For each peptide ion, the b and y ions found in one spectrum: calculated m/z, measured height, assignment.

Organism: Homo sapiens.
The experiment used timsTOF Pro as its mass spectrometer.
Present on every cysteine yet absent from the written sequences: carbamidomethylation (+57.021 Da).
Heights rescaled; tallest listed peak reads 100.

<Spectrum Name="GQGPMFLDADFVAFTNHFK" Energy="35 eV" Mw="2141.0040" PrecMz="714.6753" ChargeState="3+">
<masses>294.181 431.240 471.202 545.283 646.331 648.822 731.354 762.878 793.399 836.412 864.436 901.932 950.459 963.505 978.969 1032.446 1110.573 1296.637 1411.664 1524.748 1671.817</masses>
<heights>39 29 25 19 29 53 17 42 100 18 33 51 49 39 10 16 45 29 25 22 21</heights>
<annotation>"y2" "y3" "b5" "y4" "y5" "y11^2+" "b7" "y13^2+" "y6" "y14^2+" "y7" "y15^2+" "y16^2+" "y8" "y17^2+" "b10" "y9" "y11" "y12" "y13" "y14"</annotation>
</Spectrum>

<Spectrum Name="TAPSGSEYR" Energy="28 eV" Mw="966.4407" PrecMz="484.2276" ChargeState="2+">
<masses>467.225 501.230 611.278 698.310 795.363</masses>
<heights>68 100 58 43 69</heights>
<annotation>"y3" "b6" "y5" "y6" "y7"</annotation>
</Spectrum>

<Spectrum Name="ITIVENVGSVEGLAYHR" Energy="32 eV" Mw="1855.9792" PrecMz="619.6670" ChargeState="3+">
<masses>215.139 312.178 328.223 427.292 475.241 544.778 546.278 594.312 651.333 659.362 670.377 715.855 716.384 765.389 769.445 821.931 845.426 872.455 913.499 944.495 1031.527 1088.548 1301.660 1430.702</masses>
<heights>57 44 53 30 56 85 33 46 70 28 35 41 85 31 40 47 65 65 32 20 21 100 34 25</heights>
<annotation>"b2" "y2" "b3" "b4" "y3" "y10^2+" "y4" "y11^2+" "y12^2+" "y5" "b6" "y13^2+" "y6" "y14^2+" "b7" "y15^2+" "y7" "y16^2+" "b9" "y8" "y9" "y10" "y12" "y13"</annotation>
</Spectrum>

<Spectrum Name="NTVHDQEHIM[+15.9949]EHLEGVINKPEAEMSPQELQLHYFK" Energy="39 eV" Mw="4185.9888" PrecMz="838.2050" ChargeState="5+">
<masses>457.245 539.290 594.303 651.846 695.362 707.388 835.446 893.894 925.443 943.429 973.969 1077.573 1302.684</masses>
<heights>93 83 11 67 83 63 100 78 42 67 90 99 22</heights>
<annotation>"y3" "y8^2+" "y4" "y10^2+" "y11^2+" "y5" "y6" "b15^2+" "y15^2+" "b16^2+" "y16^2+" "y8" "y10"</annotation>
</Spectrum>

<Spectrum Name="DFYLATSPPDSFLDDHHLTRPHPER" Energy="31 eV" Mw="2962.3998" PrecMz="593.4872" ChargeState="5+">
<masses>401.214 426.166 539.250 635.326 640.342 791.427 811.911 928.961 986.475 1035.001</masses>
<heights>45 37 48 77 88 83 100 73 82 7</heights>
<annotation>"y3" "b3" "b4" "y5" "y10^2+" "y6" "y13^2+" "y15^2+" "y16^2+" "y17^2+"</annotation>
</Spectrum>

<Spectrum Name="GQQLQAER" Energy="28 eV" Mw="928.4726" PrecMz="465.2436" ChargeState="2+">
<masses>314.146 375.199 503.257 616.341 744.400</masses>
<heights>49 58 64 35 100</heights>
<annotation>"b3" "y3" "y4" "y5" "y6"</annotation>
</Spectrum>

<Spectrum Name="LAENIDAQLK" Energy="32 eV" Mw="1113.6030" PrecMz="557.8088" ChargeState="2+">
<masses>428.214 459.293 541.298 574.320 687.404 801.446 930.489 1001.526</masses>
<heights>29 60 36 65 59 100 88 40</heights>
<annotation>"b4" "y4" "b5" "y5" "y6" "y7" "y8" "y9"</annotation>
</Spectrum>

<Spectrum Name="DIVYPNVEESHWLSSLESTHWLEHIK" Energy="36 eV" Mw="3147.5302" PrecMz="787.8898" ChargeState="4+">
<masses>229.118 260.197 328.187 397.256 491.250 526.298 532.288 575.804 588.303 639.382 640.325 702.346 783.899 801.414 825.462 835.396 840.441 933.481 935.455 962.521 1002.010 1043.492 1045.526 1063.568 1110.048 1150.600 1174.569 1224.103 1255.585 1279.643 1281.125 1329.651 1392.727 1411.183 1679.875</masses>
<heights>37 23 100 28 24 23 34 27 30 36 8 31 28 19 24 25 19 25 27 10 38 13 24 22 26 22 21 37 21 23 17 15 15 20 28</heights>
<annotation>"b2" "y2" "b3" "y3" "b4" "y4" "y8^2+" "y9^2+" "b5" "y5" "y10^2+" "b6" "y13^2+" "b7" "y6" "b14^2+" "y14^2+" "y15^2+" "b16^2+" "y7" "y16^2+" "b18^2+" "y17^2+" "y8" "y18^2+" "y9" "y19^2+" "y20^2+" "b21^2+" "y10" "y21^2+" "y22^2+" "y11" "y23^2+" "y14"</annotation>
</Spectrum>

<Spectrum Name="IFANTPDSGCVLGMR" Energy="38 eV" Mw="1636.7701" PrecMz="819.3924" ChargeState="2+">
<masses>261.160 363.181 446.240 476.265 547.287 575.333 735.364 759.367 792.385 879.418 994.444 1091.497 1162.520 1192.545 1306.588 1463.666</masses>
<heights>55 59 60 35 14 55 51 27 34 100 37 98 70 26 19 39</heights>
<annotation>"b2" "y3" "b4" "y4" "b5" "y5" "y6" "b7" "y7" "y8" "y9" "y10" "b11" "y11" "y12" "b14"</annotation>
</Spectrum>

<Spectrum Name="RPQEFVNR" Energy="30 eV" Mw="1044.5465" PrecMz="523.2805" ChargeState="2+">
<masses>289.162 382.220 511.262 757.399 792.400 871.442 889.453</masses>
<heights>74 100 46 49 64 58 46</heights>
<annotation>"y2" "b3" "b4" "b6" "y6" "b7" "y7"</annotation>
</Spectrum>

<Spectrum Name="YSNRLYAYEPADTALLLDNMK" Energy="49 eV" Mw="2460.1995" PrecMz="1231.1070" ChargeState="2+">
<masses>507.223 620.307 733.391 797.394 846.475 917.512 1018.560 1204.624 1301.677 1593.783</masses>
<heights>97 40 64 80 24 82 45 32 31 100</heights>
<annotation>"y4" "y5" "y6" "b6" "y7" "y8" "y9" "y11" "y12" "y14"</annotation>
</Spectrum>

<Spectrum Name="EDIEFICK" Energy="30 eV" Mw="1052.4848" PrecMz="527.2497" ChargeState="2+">
<masses>245.077 307.143 420.228 567.296 696.339 924.450</masses>
<heights>99 93 48 39 100 52</heights>
<annotation>"b2" "y2" "y3" "y4" "y5" "y7"</annotation>
</Spectrum>

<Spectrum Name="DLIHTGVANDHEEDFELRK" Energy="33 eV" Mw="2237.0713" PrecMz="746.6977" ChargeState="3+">
<masses>240.134 416.298 479.261 533.264 580.309 587.286 601.794 637.330 651.807 692.409 716.329 736.399 773.842 801.381 807.436 880.416 911.898 936.479 948.945 968.440 1005.487 1036.506 1046.490 1065.521</masses>
<heights>34 38 50 52 100 53 71 25 36 26 41 42 45 51 27 39 43 32 54 5 42 41 42 14</heights>
<annotation>"b4^2+" "y3" "b4" "y8^2+" "b5" "b11^2+" "y9^2+" "b6" "b12^2+" "y5" "y11^2+" "b7" "b14^2+" "y13^2+" "y6" "y15^2+" "b16^2+" "y7" "y16^2+" "b17^2+" "y17^2+" "b10" "b18^2+" "y8"</annotation>
</Spectrum>